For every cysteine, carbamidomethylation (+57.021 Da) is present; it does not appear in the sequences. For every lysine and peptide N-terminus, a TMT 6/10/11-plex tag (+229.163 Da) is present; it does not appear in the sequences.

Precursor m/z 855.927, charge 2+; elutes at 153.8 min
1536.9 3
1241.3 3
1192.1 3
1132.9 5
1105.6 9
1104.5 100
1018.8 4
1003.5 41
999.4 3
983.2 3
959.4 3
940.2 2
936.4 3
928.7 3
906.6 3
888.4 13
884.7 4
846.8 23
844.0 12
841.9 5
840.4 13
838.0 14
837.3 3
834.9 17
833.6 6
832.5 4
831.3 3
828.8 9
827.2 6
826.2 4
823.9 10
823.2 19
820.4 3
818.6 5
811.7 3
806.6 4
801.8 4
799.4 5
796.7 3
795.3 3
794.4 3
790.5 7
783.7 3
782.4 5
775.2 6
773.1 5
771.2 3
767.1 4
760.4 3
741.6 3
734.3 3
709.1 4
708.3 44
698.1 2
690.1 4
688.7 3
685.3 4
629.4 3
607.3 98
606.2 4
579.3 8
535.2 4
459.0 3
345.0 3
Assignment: DFDPAIN(deam)EYIQR (99%)
Mods: deamidation on N7 | Theoretical neutral mass: 1709.8464 Da | Matched intensity: 61% | Backbone bonds with an ion: 6 of 11 | Source protein: Fructose-1,6-bisphosphatase 1 (Fbp1, P19112) | Location: 219-230
Explained peaks: 345.0: b(1); 579.3: y(4) or a(3); 607.3: b(3); 708.3: y(5); 709.1: y(5) iso1; 775.2: b(5); 823.2: y(6); 846.8: precursor-H2O²⁺; 888.4: b(6); 936.4: y(7); 1003.5: b(7); 1104.5: y(9); 1105.6: y(9) iso1; 1536.9: b(11)

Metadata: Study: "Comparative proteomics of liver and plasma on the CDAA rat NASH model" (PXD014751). Organism: Rattus norvegicus. Conditions of this sample: strain: Han Wistar (RjHan:WI); time: 12 weeks on diet; diet: CDAA and CSAA animals mixed in one TMT plex. Enzyme used for proteolysis: trypsin. MS instrument: Orbitrap Fusion Lumos | fragmentation: CID. Fragment tolerance: 0.5 m/z.